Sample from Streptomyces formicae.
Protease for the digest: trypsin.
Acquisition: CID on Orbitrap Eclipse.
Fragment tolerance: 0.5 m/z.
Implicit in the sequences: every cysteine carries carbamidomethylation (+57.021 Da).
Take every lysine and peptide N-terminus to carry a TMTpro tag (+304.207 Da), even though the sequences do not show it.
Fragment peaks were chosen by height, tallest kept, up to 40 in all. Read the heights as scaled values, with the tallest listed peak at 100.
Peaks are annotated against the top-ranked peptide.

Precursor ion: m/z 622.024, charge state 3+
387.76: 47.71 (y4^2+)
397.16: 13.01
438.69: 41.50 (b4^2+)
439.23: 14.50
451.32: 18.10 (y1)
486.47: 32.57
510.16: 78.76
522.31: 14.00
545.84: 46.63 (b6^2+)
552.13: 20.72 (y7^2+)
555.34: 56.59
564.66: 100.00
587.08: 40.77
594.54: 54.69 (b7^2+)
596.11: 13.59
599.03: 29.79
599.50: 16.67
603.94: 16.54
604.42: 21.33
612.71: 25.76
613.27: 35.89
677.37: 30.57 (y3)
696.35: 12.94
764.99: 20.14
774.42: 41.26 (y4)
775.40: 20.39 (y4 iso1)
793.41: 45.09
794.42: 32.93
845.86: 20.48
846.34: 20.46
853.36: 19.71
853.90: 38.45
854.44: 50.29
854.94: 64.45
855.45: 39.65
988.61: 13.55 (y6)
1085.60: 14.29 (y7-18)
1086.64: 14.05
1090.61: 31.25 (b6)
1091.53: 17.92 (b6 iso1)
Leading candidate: HRYDTLPPEK (confidence 99%)
Modifications: only the fixed ones; Formula: C72[13C]14H136N18[15N]4O23; Theoretical neutral mass: 1863.0500 Da; Cleavages seen: 5 of 9; Protein's organism: Streptomyces formicae; Observed mass: 1863.050 Da